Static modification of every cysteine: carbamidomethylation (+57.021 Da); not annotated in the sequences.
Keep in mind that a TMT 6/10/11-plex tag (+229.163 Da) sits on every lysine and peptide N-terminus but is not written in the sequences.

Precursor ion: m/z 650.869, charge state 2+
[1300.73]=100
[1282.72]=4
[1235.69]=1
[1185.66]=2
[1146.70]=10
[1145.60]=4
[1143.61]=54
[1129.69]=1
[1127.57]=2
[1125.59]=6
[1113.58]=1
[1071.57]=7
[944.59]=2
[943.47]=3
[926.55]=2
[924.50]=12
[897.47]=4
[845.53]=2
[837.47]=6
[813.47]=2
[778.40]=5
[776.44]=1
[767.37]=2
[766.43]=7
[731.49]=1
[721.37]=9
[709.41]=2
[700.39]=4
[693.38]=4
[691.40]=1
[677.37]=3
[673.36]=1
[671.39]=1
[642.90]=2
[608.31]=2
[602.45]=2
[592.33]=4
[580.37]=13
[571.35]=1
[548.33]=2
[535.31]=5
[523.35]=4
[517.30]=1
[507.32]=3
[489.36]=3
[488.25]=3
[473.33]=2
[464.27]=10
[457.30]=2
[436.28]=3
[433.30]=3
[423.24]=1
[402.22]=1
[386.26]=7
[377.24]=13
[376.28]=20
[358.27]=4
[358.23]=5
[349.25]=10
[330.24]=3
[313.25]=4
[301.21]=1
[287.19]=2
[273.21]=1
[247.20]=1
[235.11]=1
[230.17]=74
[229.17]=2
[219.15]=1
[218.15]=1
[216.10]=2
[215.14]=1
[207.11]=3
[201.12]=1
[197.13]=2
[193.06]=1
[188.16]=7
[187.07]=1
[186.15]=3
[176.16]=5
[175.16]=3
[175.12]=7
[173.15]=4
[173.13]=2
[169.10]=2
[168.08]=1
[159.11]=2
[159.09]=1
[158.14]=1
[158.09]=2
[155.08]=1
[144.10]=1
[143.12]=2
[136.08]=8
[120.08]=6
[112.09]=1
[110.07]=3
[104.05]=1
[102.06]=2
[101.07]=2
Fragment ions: [(376.28, "y1"), (523.35, "y2"), (580.37, "y3"), (709.41, "y4"), (766.43, "y5"), (837.47, "y6"), (924.50, "y7"), (377.24, "b1"), (464.27, "b2"), (535.31, "b3"), (592.33, "b4"), (721.37, "b5"), (778.40, "b6"), (358.27, "y1-H2O"), (691.40, "y4-H2O"), (517.30, "b3-H2O"), (349.25, "a1"), (436.28, "a2"), (507.32, "a3"), (693.38, "a5"), (1300.73, "parent"), (216.10, "int(SAG)"), (120.08, "immonium F"), (230.17, "intact tag")]
Rank 1: FSAGQ[Deamidated]GFK
Chance of being right: 0.99
Modifications: deamidation on Q5; Monoisotopic mass: 1299.7229 Da; Share of listed intensity explained: 57%; Bond coverage: 7 of 7; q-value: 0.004; From protein: DNA-binding protein HU family (hupB3, Q0K1U9); Location: 79-86

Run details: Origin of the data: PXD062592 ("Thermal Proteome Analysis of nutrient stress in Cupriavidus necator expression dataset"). In terms of species, the sample is from Cupriavidus necator H16. Proteins were digested with trypsin. The experiment used Q Exactive as its mass spectrometer. The software merged each recognised isotope cluster into one peak at charge 1.